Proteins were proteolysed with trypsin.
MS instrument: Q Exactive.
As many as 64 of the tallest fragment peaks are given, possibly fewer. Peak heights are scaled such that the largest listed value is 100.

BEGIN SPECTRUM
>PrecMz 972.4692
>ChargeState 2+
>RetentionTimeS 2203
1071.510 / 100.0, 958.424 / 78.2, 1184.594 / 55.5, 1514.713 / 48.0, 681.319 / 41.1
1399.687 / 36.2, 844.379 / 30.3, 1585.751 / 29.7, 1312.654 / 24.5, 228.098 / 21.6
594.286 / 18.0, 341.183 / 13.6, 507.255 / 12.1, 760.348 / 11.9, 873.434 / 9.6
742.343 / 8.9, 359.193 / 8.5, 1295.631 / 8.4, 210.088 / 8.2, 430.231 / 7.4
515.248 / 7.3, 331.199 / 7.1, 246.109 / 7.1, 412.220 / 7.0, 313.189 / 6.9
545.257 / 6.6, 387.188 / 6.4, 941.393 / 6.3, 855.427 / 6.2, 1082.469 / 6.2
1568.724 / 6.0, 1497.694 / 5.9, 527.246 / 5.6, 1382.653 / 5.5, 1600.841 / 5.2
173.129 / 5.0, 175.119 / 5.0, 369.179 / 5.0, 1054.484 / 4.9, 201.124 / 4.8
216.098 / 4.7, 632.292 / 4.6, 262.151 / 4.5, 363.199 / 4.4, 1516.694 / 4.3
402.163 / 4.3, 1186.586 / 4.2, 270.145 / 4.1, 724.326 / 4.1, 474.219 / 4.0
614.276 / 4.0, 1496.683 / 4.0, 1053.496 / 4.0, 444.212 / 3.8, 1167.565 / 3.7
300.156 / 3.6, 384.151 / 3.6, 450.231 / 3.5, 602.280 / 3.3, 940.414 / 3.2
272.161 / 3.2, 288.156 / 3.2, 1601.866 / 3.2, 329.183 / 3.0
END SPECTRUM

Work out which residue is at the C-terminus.
Arginine, written R.

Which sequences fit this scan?
ASSLADSQIINYSSGSTSR
Estimated confidence: 99%

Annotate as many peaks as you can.
int. SL-CO (173.129), y1 (175.119), int. SL (201.124), int. SQ (216.098), b3-H2O (228.098), b3 (246.109), y2 (262.151), int. SSL-H2O (270.145), int. SLA (272.161), int. SSL (288.156), int. LAD (300.156), int. SQI (329.183), a4 (331.199), b4-H2O (341.183), b4 (359.193), y3 (363.199), int. SLAD (387.188), int. ADSQ (402.163), b5-H2O (412.220), b5 (430.231), int. DSQI (444.212), y4 (450.231), y5 (507.255), b6-H2O (527.246), b6 (545.257), y6 (594.286), b7-H2O (614.276), b7 (632.292), y7 (681.319), b8-H2O (742.343), b8 (760.348), y8 (844.379), b9-H2O (855.427), b9 (873.434), y9-H2O (940.414), y9-NH3 (941.393), y9 (958.424), y10-H2O (1053.496), y10-NH3 (1054.484), y10 (1071.510), y11-NH3 (1167.565), y11 (1184.594), y12-NH3 (1295.631), y12 (1312.654), y13-NH3 (1382.653), y13 (1399.687), y14-NH3 (1497.694), y14 (1514.713), y15-NH3 (1568.724), y15 (1585.751)

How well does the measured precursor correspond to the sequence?
Compared with the calculated m/z (972.4689), the error amounts to +0.3 ppm.

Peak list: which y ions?
y1, y2, y3, y4, y5, y6, y7, y8, y9, y10, y11, y12, y13, y14 and y15.